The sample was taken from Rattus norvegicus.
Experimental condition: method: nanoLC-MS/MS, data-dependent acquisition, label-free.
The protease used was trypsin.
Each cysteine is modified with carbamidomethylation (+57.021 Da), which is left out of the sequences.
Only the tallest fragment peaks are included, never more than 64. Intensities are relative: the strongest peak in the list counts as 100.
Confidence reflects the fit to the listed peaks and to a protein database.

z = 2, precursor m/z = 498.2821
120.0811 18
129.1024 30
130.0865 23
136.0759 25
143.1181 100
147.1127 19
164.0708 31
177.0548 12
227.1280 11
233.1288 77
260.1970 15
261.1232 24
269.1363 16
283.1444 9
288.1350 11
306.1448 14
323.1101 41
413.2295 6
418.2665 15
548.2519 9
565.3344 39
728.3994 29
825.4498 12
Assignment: GIPYFGTLK 0.99
Formula: C49H74N10O12; Theoretical neutral mass: 994.5488 Da; Backbone bonds with an ion: 6 of 8; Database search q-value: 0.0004; Order taken from the database: G1-I2, G6-T7
Labelled peaks:
120.0811 18 imm. F
129.1024 30 y(1)-H2O
130.0865 23 y(1)-NH3
136.0759 25 imm. Y
143.1181 100 a(2)
147.1127 19 y(1)
164.0708 31 n/a
177.0548 12 n/a
227.1280 11 n/a
233.1288 77 PY-CO internal
260.1970 15 y(2)
261.1232 24 PY internal
269.1363 16 n/a
283.1444 9 n/a
288.1350 11 FGT-H2O internal
306.1448 14 FGT internal
323.1101 41 n/a
413.2295 6 y(7)++
418.2665 15 y(4)
548.2519 9 n/a
565.3344 39 y(5)
728.3994 29 y(6)
825.4498 12 y(7)